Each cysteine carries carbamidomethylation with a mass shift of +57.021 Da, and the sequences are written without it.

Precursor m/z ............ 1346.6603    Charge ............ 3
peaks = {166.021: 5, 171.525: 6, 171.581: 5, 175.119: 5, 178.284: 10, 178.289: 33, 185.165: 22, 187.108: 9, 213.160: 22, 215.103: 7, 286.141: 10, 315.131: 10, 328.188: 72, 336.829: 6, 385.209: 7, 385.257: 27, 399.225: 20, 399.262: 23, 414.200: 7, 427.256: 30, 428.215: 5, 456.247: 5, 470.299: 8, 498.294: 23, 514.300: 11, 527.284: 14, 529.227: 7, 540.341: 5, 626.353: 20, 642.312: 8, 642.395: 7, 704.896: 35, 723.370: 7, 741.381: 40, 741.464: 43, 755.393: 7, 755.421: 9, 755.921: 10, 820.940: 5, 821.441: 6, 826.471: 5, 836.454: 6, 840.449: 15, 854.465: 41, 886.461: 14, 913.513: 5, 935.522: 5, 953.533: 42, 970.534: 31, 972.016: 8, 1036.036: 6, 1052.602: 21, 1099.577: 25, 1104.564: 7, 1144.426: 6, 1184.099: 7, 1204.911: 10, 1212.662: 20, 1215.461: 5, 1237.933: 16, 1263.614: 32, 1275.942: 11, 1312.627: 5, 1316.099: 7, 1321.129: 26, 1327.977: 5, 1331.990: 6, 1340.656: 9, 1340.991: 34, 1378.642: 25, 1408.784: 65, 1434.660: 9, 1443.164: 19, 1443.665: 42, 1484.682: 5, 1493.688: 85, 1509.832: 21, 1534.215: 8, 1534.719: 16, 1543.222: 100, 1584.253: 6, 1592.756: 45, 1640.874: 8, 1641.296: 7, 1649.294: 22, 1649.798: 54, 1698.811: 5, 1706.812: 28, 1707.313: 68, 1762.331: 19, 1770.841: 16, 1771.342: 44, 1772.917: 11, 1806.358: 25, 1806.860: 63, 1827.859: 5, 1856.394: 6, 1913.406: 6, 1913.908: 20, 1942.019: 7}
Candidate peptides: {"LVDVAQDLVVTEDDCGTHEGIMMTPVIEGGDVKEPLR": 0.99}
Modified residues: only the fixed ones; Calculated mass: 4036.9432 Da; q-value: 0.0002; Protein: DNA-directed RNA polymerase subunit beta' (rpoC, P0A8T8); Location: 800-836; Residues the ladder does not order: L1-V2, C15-T17, G20-I21, P25-V26, G30-D31, P35-L36
Peak assignments: 175.12 -> y1, 185.17 -> a2, 187.11 -> internal-VD-CO, 213.16 -> b2, 215.10 -> internal-VD, 286.14 -> internal-DVA, 315.13 -> internal-AQD, 328.19 -> b3, 385.21 -> internal-VDVA, 385.26 -> y3, 399.23 -> internal-VIEG, 399.26 -> a4, 414.20 -> internal-DVAQ, 427.26 -> b4, 428.22 -> internal-AQDL, 456.25 -> internal-QDLV, 470.30 -> a5, 498.29 -> b5, 514.30 -> y4, 626.35 -> b6, 642.40 -> y5, 704.90 -> y13++, 723.37 -> b7-H2O, 741.38 -> b7, 741.46 -> y6, 755.42 -> y14++, 755.92 -> y14++ 13C, 820.94 -> y15++, 821.44 -> y15++ 13C, 826.47 -> a8, 836.45 -> b8-H2O, 854.47 -> b8, 886.46 -> y16++, 913.51 -> y8, 935.52 -> b9-H2O, 953.53 -> b9, 970.53 -> y9, 1036.04 -> y19++, 1052.60 -> b10, 1099.58 -> y10, 1104.56 -> y20++, 1212.66 -> y11, 1263.61 -> y23++, 1275.94 -> y35+++, 1312.63 -> y24-NH3++, 1321.13 -> y24++, 1340.66 -> precursor-H2O+++, 1340.99 -> precursor-NH3+++, 1378.64 -> y25++, 1408.78 -> y13, 1434.66 -> y26-NH3++, 1443.16 -> y26++, 1443.67 -> y26++ 13C, 1484.68 -> y27-H2O++, 1493.69 -> y27++, 1509.83 -> y14, 1534.22 -> y28-H2O++, 1534.72 -> b28++, 1543.22 -> y28++, 1584.25 -> y29-NH3++, 1592.76 -> y29++, 1640.87 -> y15, 1649.29 -> y30++, 1649.80 -> y30++ 13C, 1706.81 -> y31++, 1707.31 -> y31++ 13C, 1762.33 -> y32-NH3++, 1770.84 -> y32++, 1771.34 -> y32++ 13C, 1806.36 -> y33++, 1806.86 -> y33++ 13C, 1913.41 -> y35++, 1913.91 -> y35++ 13C, 1942.02 -> y18

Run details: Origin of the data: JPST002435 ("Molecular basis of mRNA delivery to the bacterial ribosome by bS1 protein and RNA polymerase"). Sample source (organism): Escherichia coli. The study examines how the 30S ribosomal subunit is recruited to mRNAs by ribosomal protein bS1 and RNA polymerase, combining cryo-EM, single-molecule fluorescence and whole-cell cross-linking mass spectrometry. These runs are peptide size-exclusion fractions of one cross-linked E. coli sample enriched by RNA polymerase (RpoB) pull-down, each injected once or twice. Recorded for this sample: fraction: peptide SEC fraction 6. Peptides were produced with trypsin as the protease. Fragment spectra were generated by HCD and measured on Orbitrap Fusion Lumos.